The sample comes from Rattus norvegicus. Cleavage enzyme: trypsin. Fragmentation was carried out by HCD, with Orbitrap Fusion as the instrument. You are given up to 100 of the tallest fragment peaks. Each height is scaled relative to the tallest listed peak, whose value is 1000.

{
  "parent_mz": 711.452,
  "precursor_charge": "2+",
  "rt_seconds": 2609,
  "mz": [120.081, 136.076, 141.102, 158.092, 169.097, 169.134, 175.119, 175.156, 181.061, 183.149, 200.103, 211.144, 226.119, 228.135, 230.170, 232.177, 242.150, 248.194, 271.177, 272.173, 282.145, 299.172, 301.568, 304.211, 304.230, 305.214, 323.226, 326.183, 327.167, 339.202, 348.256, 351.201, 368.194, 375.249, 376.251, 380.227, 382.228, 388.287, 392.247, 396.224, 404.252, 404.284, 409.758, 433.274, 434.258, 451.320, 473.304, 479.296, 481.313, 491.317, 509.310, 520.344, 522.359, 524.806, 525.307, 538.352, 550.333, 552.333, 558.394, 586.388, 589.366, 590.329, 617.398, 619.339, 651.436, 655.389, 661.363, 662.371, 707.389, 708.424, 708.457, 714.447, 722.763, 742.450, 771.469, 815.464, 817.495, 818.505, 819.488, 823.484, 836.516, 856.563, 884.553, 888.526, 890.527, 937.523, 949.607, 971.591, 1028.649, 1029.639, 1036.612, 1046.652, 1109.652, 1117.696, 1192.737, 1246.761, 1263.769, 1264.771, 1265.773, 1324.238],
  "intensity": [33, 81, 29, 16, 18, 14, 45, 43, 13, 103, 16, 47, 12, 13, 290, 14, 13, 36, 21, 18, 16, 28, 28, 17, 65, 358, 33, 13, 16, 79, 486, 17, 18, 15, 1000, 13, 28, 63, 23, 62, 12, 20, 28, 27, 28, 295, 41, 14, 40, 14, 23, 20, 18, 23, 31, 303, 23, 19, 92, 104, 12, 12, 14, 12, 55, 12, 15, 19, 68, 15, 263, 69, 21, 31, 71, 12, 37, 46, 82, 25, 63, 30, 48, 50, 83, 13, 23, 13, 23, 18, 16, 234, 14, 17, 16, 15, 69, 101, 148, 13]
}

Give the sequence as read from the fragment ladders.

Precursor m/z 711.452, charge 2+, neutral mass 1420.889 Da.

From a start of water plus a proton (19.018), the y ions read from the C-terminal end:
y1 451.320: +432.302 = K(+304.21)
y2 538.352: +87.032 = S
y3 651.436: +113.084 = L/I
y4 708.457: +57.021 = G
y5 836.516: +128.059 = Q
y6 949.607: +113.091 = L/I
y7 1046.652: +97.045 = P
From the last y ion to the whole peptide (MH+): 375.24 = A with the terminal +304.21

b series (read from the N-terminus; start 1.007, a proton):
b1 376.251: +375.244 = A with the terminal +304.21
b2 473.304: +97.053 = P
b3 586.388: +113.084 = L/I
b4 714.447: +128.059 = Q
b5 771.469: +57.022 = G
b6 884.553: +113.084 = L/I
b7 971.591: +87.038 = S
From the final b ion to the whole peptide (MH+ minus water): 432.30 = K(+304.21)

The matched peptide reads [TMTpro]-APIQGLSK[TMTpro] and has a calculated mass of 1420.890 Da. The steps do not tell L from I, so the letters chosen there are not shown by the ladders.

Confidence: 99%
Peak assignments: [(451.32, "y1"), (538.35, "y2"), (651.44, "y3"), (708.46, "y4"), (836.52, "y5"), (949.61, "y6"), (1046.65, "y7"), (376.25, "b1"), (473.30, "b2"), (586.39, "b3"), (714.45, "b4"), (771.47, "b5"), (884.55, "b6"), (971.59, "b7"), (520.34, "y2-H2O"), (818.51, "y5-H2O"), (819.49, "y5-NH3"), (409.76, "y5-H2O 2+"), (1028.65, "y7-H2O"), (348.26, "a1"), (558.39, "a3"), (856.56, "a6"), (183.15, "internal-PI-CO"), (211.14, "internal-PI"), (242.15, "internal-IQ"), (299.17, "internal-IQG"), (339.20, "internal-PIQ"), (396.22, "internal-PIQG"), (509.31, "internal-PIQGL"), (305.21, "intact tag")]